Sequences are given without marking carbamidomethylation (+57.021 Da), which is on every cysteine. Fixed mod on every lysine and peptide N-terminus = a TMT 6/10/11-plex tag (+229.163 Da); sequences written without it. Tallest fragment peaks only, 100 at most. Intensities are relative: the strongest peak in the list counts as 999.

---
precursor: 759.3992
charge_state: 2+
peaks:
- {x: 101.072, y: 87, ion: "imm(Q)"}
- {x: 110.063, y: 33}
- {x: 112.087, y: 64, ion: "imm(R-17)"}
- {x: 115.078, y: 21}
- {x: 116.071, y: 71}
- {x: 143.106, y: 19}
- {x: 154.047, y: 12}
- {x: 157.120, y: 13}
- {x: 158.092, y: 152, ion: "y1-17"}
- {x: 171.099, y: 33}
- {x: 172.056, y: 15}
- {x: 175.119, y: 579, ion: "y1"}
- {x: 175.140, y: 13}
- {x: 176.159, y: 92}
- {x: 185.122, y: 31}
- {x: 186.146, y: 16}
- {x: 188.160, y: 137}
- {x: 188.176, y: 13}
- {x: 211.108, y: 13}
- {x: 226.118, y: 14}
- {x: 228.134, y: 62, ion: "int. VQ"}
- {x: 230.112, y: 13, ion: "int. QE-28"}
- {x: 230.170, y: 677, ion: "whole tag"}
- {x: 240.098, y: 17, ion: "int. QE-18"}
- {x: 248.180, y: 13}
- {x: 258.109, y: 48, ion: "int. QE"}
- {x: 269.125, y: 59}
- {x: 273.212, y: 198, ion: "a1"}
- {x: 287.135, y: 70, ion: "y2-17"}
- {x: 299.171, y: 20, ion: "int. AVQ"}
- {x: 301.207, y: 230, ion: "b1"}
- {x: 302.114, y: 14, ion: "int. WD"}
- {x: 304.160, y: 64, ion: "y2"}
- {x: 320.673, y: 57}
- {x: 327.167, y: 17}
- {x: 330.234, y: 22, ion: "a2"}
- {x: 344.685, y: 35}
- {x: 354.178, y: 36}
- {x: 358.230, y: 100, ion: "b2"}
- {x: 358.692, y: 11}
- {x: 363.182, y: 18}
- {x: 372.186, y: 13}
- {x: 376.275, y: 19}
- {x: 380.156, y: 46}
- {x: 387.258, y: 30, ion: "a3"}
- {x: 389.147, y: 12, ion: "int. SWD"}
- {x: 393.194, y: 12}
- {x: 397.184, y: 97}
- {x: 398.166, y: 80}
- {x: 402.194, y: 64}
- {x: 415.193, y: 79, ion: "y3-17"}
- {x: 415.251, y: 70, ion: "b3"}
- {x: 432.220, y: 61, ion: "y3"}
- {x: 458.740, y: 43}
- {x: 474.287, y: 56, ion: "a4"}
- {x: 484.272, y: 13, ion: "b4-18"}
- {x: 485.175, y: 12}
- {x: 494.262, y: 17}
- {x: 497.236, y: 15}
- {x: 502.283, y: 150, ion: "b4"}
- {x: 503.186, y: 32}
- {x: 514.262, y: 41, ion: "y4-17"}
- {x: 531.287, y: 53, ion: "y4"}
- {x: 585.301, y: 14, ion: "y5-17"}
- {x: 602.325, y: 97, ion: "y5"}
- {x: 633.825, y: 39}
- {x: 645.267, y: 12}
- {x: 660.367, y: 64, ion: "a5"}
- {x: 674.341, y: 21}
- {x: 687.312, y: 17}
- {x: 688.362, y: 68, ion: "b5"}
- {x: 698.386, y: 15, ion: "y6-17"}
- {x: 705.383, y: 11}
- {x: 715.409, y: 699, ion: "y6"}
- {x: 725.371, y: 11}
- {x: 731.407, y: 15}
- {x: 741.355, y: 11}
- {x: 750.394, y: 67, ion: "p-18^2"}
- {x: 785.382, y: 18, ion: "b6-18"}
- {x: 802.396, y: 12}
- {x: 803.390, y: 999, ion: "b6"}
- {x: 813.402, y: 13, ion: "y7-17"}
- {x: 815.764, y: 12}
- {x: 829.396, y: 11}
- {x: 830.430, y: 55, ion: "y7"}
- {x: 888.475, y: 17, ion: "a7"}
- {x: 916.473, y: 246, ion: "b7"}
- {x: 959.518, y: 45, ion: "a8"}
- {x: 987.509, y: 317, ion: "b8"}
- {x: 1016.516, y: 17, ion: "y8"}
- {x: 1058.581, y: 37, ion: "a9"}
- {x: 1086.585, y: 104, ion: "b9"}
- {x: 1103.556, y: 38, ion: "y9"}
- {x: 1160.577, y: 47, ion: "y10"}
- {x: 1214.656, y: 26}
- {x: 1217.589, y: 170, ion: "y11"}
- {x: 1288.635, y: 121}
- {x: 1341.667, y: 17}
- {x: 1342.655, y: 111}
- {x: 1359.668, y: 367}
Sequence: AGGSWDLAVQER
Probability: 0.99
Also possible: none found
Calculated mass: 1516.7837 Da
Precursor error: +0.1 ppm
Intensity explained: 75%
Protein: Carboxypeptidase N subunit 2 (CPN2, P22792)
Species: Homo sapiens
Precursor neutral mass: 1516.784 Da

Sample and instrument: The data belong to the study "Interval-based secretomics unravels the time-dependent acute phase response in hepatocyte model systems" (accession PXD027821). Species: Homo sapiens. The protease here was trypsin. Note that the instrument was Q Exactive.